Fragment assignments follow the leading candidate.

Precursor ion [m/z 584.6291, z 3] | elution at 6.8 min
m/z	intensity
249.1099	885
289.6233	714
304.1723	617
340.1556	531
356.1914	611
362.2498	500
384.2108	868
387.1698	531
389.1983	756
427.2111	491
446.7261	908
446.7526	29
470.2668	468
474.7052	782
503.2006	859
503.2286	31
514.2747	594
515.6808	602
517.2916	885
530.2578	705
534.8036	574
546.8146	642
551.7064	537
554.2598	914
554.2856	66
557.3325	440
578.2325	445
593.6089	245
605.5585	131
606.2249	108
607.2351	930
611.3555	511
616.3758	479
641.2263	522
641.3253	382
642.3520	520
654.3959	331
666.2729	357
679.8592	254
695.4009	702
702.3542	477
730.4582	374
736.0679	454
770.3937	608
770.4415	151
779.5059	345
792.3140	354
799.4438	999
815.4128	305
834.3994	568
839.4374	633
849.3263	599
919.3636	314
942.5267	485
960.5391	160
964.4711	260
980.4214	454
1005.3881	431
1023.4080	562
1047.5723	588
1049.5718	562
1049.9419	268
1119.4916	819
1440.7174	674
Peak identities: y4 = 517.2916, y5 = 616.3758, y9 = 960.5391, y10 = 1047.5723, y12 2+ = 642.3520, b5 = 606.2249, b7 = 792.3140, b10 = 1023.4080, y7-NH3 = 799.4438, y9-H2O = 942.5267, b10-H2O = 1005.3881, b10-H2O 2+ = 503.2006, a5 = 578.2325
Best match: DSHEHVSGSSIVQLEK - fairly high, 90%
Chemical formula: C73H118N22O28
Theoretical neutral mass: 1750.8486 Da
Mass error: +9.6 ppm
Matched intensity: 21%
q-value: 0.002
Precursor neutral mass: 1750.865 Da

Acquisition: The enzyme used for digestion was trypsin.